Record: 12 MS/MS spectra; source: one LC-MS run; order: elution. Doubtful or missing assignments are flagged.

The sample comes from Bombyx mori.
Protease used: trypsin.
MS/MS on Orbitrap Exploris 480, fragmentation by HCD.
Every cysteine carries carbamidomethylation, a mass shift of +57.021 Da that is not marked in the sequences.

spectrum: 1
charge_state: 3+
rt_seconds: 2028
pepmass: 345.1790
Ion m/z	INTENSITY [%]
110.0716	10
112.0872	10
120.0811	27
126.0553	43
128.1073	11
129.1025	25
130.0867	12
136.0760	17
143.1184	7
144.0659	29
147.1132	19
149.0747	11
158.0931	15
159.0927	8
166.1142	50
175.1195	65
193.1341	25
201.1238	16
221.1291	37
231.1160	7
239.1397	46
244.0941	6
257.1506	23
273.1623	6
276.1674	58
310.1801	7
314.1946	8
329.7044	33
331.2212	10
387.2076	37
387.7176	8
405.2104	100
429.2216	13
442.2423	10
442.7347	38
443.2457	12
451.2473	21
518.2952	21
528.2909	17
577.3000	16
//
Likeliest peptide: MQDIVDRR picked at isotope +1 (fairly high, 90%)
Theoretical neutral mass: 1031.5182 Da | Share of listed intensity explained: 32% | Residues whose order the peaks leave open: Q2-D3, V5-D6
Assignments: 175.1195 -> y1; 166.1142 -> y2^2; 442.7347 -> y7-17^2; 329.7044 -> y5^2; 451.2473 -> y7^2; 528.2909 -> y4-17; 158.0931 -> y1-17; 429.2216 -> y3-17; 112.0872 -> Imm-R-17; 331.2212 -> y2; 442.2423 -> y7-18^2; 314.1946 -> y2-17; 273.1623 -> y4^2

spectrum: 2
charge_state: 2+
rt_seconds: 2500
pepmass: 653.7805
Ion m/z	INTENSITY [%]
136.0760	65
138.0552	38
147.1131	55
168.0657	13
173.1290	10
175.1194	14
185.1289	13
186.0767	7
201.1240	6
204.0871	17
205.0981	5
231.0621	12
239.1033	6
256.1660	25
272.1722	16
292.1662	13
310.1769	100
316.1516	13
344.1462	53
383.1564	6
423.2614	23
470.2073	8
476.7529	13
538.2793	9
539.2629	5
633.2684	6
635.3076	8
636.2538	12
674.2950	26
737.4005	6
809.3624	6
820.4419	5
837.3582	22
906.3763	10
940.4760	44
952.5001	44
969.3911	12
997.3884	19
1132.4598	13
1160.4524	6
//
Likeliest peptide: (ac)-RNTMEYCYK (very low, 35%)
Assignments: 310.1769 -> y2; 136.0760 -> Imm-Y; 147.1131 -> y1; 674.2950 -> b5; 837.3582 -> b6; 997.3884 -> b7; 1132.4598 -> a8; 292.1662 -> y2-18; 969.3911 -> a7; 470.2073 -> y3; 633.2684 -> y4; 1160.4524 -> b8; 809.3624 -> a6

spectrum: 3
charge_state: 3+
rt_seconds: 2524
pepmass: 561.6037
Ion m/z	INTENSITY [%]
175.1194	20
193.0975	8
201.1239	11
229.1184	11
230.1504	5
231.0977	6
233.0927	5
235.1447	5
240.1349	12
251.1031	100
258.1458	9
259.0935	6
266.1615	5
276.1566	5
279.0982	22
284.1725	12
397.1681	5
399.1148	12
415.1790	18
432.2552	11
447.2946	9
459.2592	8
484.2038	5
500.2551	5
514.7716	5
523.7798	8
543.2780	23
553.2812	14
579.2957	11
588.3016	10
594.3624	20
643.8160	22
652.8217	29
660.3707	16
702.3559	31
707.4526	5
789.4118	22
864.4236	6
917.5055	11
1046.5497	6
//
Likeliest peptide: DYVEEEKEVEKER picked at isotope +1 (high, 99%)
Theoretical neutral mass: 1680.7843 Da | Share of listed intensity explained: 71% | Organism: Bombyx mori | Residues whose order the peaks leave open: D1-Y2, V9-E10, K11-E12
Assignments: 251.1031 -> a2; 702.3559 -> y11^2; 652.8217 -> y10^2; 643.8160 -> y10-18^2; 279.0982 -> b2; 789.4118 -> y6; 175.1194 -> y1; 660.3707 -> y5; 240.1349 -> int(EK-18); 229.1184 -> int(VE); 201.1239 -> int(VE-28); 917.5055 -> y7; 432.2552 -> y3; 579.2957 -> y9-18^2; 588.3016 -> y9^2; 258.1458 -> int(EK); 459.2592 -> y7^2; 523.7798 -> y8^2; 231.0977 -> int(EE-28); 259.0935 -> int(EE); 1046.5497 -> y8; 514.7716 -> y8-18^2; 230.1504 -> int(EK-28)

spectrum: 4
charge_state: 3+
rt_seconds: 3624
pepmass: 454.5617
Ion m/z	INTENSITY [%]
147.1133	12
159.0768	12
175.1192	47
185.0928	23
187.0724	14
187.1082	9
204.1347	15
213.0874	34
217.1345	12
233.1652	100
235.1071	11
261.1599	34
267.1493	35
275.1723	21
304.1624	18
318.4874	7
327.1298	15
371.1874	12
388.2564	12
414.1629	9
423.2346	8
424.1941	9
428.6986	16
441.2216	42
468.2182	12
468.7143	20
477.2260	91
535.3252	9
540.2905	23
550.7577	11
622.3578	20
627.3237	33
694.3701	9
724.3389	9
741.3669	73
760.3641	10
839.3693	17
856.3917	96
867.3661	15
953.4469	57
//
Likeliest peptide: IFFPDNSVHER picked at isotope +1 (high, 99%)
Theoretical neutral mass: 1359.6571 Da | Share of listed intensity explained: 79% | Residues whose order the peaks leave open: I1-F2
Assignments: 233.1652 -> a2; 856.3917 -> y7; 477.2260 -> y8^2; 741.3669 -> y6; 953.4469 -> y8; 175.1192 -> y1; 441.2216 -> y3; 213.0874 -> int(PD); 261.1599 -> b2; 627.3237 -> y5; 185.0928 -> int(PD-28); 540.2905 -> y4; 468.7143 -> y8-17^2; 304.1624 -> y2; 839.3693 -> y7-17; 428.6986 -> y7^2; 327.1298 -> int(PDN); 371.1874 -> y6^2; 468.2182 -> y8-18^2; 550.7577 -> y9^2; 724.3389 -> y6-17; 424.1941 -> y3-17; 187.1082 -> int(SV); 414.1629 -> int(PDNS); 318.4874 -> y8^3

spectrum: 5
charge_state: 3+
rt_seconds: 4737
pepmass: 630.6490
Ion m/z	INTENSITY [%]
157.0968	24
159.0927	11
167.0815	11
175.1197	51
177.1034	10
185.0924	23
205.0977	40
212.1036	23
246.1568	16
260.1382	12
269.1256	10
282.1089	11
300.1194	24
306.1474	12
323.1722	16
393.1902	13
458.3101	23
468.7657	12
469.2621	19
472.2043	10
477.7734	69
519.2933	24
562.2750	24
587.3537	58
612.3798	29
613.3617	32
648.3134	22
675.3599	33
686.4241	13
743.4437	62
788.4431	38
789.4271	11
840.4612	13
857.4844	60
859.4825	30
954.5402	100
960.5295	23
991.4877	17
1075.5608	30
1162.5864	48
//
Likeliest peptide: RETFNHLTTWLEDAR picked at isotope +1 (fairly high, 85%)
Theoretical neutral mass: 1887.9228 Da | Share of listed intensity explained: 13% | Organism: Bombyx mori | Residues whose order the peaks leave open: R1-N5, T8-D13
Assignments: 175.1197 -> y1; 648.3134 -> b5; 991.4877 -> y8; 246.1568 -> y2; 393.1902 -> b6^2; 159.0927 -> Imm-W; 269.1256 -> b2-17

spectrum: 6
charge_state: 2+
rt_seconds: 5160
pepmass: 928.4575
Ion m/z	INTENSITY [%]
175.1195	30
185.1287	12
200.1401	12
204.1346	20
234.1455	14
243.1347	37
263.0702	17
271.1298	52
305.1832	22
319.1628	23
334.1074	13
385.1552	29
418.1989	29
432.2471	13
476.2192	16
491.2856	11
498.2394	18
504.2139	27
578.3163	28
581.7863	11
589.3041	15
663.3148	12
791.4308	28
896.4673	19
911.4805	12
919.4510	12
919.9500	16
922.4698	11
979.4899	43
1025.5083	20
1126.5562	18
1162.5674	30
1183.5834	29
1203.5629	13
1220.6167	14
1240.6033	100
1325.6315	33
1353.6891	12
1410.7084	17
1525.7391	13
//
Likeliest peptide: (ac)-DIFIYHEGERFPYK (very low, 30%)
Assignments: 271.1298 -> b2; 243.1347 -> a2; 1325.6315 -> y10; 1162.5674 -> y9; 418.1989 -> b3; 1025.5083 -> y8; 896.4673 -> y7; 919.9500 -> parent-17^2; 663.3148 -> y10^2; 919.4510 -> parent-18^2; 581.7863 -> y9^2

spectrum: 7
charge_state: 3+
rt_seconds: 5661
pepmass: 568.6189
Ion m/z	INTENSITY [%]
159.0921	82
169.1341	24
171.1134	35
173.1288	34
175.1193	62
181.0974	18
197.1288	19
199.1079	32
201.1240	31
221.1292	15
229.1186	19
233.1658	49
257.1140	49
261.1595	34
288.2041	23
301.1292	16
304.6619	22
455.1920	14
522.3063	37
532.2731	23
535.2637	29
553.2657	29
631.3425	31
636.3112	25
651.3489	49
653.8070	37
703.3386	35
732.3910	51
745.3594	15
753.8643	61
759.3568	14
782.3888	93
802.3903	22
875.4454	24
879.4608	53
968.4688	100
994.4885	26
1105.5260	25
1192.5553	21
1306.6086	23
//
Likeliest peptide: VPTVNSHWMESFIR picked at isotope +1 (high, 99%)
Theoretical neutral mass: 1701.8297 Da | Share of listed intensity explained: 74% | Residues whose order the peaks leave open: S11-F12
Assignments: 968.4688 -> y7; 782.3888 -> y6; 159.0921 -> Imm-W; 175.1193 -> y1; 753.8643 -> y12^2; 233.1658 -> int(FI-28); 651.3489 -> y5; 522.3063 -> y4; 653.8070 -> y10^2; 171.1134 -> int(PT-28); 703.3386 -> y11^2; 261.1595 -> int(FI); 173.1288 -> int(TV-28); 199.1079 -> int(PT); 201.1240 -> int(TV); 553.2657 -> y8^2; 535.2637 -> y13^3; 1105.5260 -> y8; 636.3112 -> int(PTVNSH); 169.1341 -> a2; 1306.6086 -> y10; 288.2041 -> y2; 802.3903 -> y13^2; 1192.5553 -> y9; 197.1288 -> b2; 181.0974 -> int(PT-18)

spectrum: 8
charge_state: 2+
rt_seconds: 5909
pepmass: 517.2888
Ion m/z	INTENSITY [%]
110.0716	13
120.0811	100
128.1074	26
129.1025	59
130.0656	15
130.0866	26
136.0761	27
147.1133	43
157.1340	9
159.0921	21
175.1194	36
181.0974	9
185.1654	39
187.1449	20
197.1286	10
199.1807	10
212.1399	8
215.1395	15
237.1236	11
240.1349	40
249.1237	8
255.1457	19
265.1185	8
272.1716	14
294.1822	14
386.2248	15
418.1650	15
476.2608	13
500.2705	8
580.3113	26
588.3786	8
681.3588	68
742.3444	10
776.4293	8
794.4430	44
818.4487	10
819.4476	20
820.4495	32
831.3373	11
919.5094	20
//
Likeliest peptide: ITYTLFFK picked at isotope +1 (fairly high, 90%)
Theoretical neutral mass: 1031.5692 Da | Share of listed intensity explained: 38% | Residues whose order the peaks leave open: I1-T2, Y3-F6
Assignments: 120.0811 -> Imm-F; 129.1025 -> y1-18; 147.1133 -> y1; 136.0761 -> Imm-Y; 130.0866 -> y1-17; 187.1449 -> a2; 819.4476 -> y6 iso1; 215.1395 -> b2; 294.1822 -> y2; 197.1286 -> b2-18; 818.4487 -> y6

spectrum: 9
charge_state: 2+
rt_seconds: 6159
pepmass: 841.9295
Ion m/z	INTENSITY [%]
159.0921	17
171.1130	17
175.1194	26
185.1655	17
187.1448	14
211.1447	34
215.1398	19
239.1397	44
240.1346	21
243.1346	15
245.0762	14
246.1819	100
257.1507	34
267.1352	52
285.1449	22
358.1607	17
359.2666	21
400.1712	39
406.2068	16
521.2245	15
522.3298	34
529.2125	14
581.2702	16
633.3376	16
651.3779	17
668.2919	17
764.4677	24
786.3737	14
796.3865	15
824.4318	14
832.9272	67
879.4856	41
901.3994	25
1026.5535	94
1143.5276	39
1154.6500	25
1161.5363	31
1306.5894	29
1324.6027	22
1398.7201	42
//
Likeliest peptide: (ac)-LEDEKFDLEYIVK (fairly high, 90%)
Theoretical neutral mass: 1681.8451 Da | Share of listed intensity explained: 75% | Organism: Bombyx mori | Residues whose order the peaks leave open: L1-E2, D7-L8, V12-K13
Assignments: 246.1819 -> y2; 1026.5535 -> y8; 832.9272 -> parent-18^2; 267.1352 -> b2-18; 1398.7201 -> y11; 879.4856 -> y7; 1143.5276 -> b9-18; 400.1712 -> b3; 257.1507 -> a2; 522.3298 -> y4; 1161.5363 -> b9; 1306.5894 -> b10-18; 1154.6500 -> y9; 901.3994 -> b7-18; 1324.6027 -> b10; 285.1449 -> b2; 359.2666 -> y3; 215.1398 -> int(LE-28); 651.3779 -> y5; 358.1607 -> int(DLE); 581.2702 -> b9^2; 521.2245 -> int(DLEY); 243.1346 -> int(LE); 529.2125 -> b4; 786.3737 -> b6-18; 245.0762 -> int(ED)

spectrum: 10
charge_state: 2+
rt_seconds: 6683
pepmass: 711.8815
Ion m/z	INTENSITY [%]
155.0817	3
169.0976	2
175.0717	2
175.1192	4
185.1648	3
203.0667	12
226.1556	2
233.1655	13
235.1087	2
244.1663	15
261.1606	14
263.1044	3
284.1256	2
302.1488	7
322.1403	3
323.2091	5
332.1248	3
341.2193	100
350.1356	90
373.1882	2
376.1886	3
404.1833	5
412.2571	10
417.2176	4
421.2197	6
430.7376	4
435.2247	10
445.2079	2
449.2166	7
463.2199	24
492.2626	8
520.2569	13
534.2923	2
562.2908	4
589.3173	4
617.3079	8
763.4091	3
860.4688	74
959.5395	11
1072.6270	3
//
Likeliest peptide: SDFLVPGFFAPPK picked at isotope +1 (high, 99%)
Theoretical neutral mass: 1420.7391 Da | Share of listed intensity explained: 93% | Organism: Bombyx mori | Residues whose order the peaks leave open: S1-D2, G7-F9, P12-K13
Assignments: 341.2193 -> y3; 350.1356 -> b3; 860.4688 -> y8; 463.2199 -> b4; 244.1663 -> y2; 261.1606 -> int(FL); 233.1655 -> int(FL-28); 520.2569 -> int(PGFFA); 203.0667 -> b2; 959.5395 -> y9; 435.2247 -> a4; 412.2571 -> y4; 617.3079 -> int(PGFFAP); 449.2166 -> int(PGFF); 302.1488 -> int(PGF); 323.2091 -> y3-18; 562.2908 -> b5; 430.7376 -> y8^2; 322.1403 -> a3; 763.4091 -> y7; 263.1044 -> int(DF); 155.0817 -> int(PG); 1072.6270 -> y10; 376.1886 -> int(DFL); 332.1248 -> b3-18; 534.2923 -> a5; 175.0717 -> a2; 445.2079 -> b4-18; 169.0976 -> int(AP); 235.1087 -> int(DF-28); 226.1556 -> y2-18

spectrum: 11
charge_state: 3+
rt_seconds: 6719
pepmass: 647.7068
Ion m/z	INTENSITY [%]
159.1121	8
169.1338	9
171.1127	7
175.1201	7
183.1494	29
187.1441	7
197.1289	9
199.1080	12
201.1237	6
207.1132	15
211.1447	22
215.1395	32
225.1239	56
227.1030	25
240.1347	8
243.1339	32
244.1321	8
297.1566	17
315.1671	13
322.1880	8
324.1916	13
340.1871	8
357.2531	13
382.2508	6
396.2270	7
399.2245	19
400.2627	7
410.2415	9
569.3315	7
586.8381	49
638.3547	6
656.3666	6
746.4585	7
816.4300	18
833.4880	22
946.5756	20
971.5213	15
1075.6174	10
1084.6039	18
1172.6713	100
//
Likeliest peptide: (ac)-LSVGLGSIPELSFNKPIK (fairly high, 90%)
Theoretical neutral mass: 1940.0983 Da | Share of listed intensity explained: 76% | Organism: Bombyx mori | Residues whose order the peaks leave open: L1-S2, V3-G4, L5-G6, F13-K15, P16-K18
Assignments: 1172.6713 -> y10; 225.1239 -> b2-18; 586.8381 -> y10^2; 243.1339 -> b2; 215.1395 -> a2; 183.1494 -> int(IP-28); 227.1030 -> int(PE); 833.4880 -> y7; 211.1447 -> int(IP); 946.5756 -> y8; 399.2245 -> b4; 315.1671 -> int(GLGS); 357.2531 -> y3; 324.1916 -> b3-18; 199.1080 -> int(PE-28); 1075.6174 -> y9; 340.1871 -> int(IPE); 244.1321 -> int(SVG); 569.3315 -> b6; 746.4585 -> y6; 171.1127 -> int(GL); 201.1237 -> int(SI); 638.3547 -> b7-18; 656.3666 -> b7

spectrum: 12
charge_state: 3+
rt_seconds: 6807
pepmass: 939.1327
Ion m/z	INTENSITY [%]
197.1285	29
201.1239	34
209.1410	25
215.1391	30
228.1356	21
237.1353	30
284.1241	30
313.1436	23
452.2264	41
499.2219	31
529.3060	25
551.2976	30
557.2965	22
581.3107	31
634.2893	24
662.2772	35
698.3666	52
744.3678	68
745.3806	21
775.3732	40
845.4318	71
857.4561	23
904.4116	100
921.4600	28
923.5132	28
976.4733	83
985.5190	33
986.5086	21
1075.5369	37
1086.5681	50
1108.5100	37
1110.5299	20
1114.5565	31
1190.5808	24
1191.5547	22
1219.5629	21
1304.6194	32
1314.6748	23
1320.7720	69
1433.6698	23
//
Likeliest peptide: HVPVIYVDYPGEMSLEQIYGTFTR picked at isotope +1 (fairly high, 90%)
Theoretical neutral mass: 2813.3735 Da | Share of listed intensity explained: 28% | Residues whose order the peaks leave open: H1-V2, P3-V4, I5-D8, P10-M13, S14-L15, G20-R24
Assignments: 744.3678 -> y6; 1086.5681 -> b9; 985.5190 -> y8; 581.3107 -> y5; 1114.5565 -> y9; 237.1353 -> b2; 284.1241 -> int(PGE); 923.5132 -> b8; 209.1410 -> a2; 857.4561 -> y7; 1314.6748 -> y11; 1191.5547 -> y20^2